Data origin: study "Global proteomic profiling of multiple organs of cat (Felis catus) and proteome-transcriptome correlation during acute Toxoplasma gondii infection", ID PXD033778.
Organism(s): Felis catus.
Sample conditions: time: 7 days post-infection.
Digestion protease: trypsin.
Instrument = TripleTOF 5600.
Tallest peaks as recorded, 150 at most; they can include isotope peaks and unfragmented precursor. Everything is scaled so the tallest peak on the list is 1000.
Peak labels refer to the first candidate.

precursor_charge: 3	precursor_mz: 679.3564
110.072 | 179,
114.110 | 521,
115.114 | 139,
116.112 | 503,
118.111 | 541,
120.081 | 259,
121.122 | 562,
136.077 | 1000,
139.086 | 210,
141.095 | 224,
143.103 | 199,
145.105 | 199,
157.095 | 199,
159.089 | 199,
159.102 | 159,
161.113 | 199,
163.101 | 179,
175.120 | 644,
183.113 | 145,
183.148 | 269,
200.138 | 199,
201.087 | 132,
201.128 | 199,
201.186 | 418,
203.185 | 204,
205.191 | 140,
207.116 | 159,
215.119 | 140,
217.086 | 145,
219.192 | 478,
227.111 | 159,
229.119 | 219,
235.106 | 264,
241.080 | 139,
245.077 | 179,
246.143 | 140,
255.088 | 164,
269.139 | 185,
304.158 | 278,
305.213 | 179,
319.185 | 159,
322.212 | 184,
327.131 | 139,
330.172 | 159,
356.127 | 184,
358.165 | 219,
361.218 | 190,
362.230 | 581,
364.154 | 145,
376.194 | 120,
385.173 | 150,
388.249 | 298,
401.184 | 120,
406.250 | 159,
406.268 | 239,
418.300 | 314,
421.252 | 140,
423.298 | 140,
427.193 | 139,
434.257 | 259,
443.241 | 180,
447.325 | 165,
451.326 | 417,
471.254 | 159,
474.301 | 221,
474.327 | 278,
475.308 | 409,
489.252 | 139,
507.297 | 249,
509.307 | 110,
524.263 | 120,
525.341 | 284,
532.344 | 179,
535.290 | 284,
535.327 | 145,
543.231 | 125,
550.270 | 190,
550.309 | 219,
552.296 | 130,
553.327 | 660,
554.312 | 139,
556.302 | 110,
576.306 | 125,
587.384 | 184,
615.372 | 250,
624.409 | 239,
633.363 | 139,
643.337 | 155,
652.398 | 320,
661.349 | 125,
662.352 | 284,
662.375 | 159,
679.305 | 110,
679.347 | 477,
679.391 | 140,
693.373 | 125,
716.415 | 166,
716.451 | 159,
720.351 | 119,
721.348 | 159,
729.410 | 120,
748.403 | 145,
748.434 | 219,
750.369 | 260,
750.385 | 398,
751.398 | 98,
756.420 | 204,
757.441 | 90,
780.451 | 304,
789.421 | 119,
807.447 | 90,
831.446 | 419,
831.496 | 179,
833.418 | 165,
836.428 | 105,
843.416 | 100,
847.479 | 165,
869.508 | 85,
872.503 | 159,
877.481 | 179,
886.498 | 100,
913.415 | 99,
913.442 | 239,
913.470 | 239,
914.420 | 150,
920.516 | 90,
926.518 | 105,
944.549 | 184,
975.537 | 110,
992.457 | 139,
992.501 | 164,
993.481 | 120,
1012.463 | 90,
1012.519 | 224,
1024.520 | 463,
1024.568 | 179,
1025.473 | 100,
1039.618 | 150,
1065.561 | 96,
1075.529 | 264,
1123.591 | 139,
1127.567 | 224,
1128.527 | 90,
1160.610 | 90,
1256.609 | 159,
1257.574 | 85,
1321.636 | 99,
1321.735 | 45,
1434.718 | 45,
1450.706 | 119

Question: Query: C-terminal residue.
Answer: R (arginine).

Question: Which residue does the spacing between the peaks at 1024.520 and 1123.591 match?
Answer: The two peaks differ by 99.071; this matches valine (V), residue mass 99.068.

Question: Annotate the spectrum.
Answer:
| m/z | ion |
|---|---|
| 175.120 | y1 +R |
| 304.158 | y2 +E |
| 550.309 | y4 +FV |
| 750.385 | y6 +AE |
| 913.442 | y7 +Y |
| 1012.519 | y8 +V |
| 406.268 | b1 +(itraq8)-T |
| 553.327 | b2 +F |
| 652.398 | b3 +V |
| 780.451 | b4 +Q |
| 1024.520 | b6 +ED |
| 1123.591 | b7 +V |
| 535.327 | b2-H2O |
| 525.341 | a2 |
| 624.409 | a3 |
| 679.347 | precursor^3 |
| 136.077 | Y immonium |
| 305.213 | cleaved tag |
| 114.110 | reporter |
| 115.114 | reporter |
| 116.112 | reporter |
| 118.111 | reporter |
| 121.122 | reporter |

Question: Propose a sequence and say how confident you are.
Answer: (itraq8)-TFVQEDVYAEFVER
Match confidence: 99%

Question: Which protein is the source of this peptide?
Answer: Aldehyde dehydrogenase domain-containing protein (ALDH2, A0ABI8ADG5), residues 325 to 338.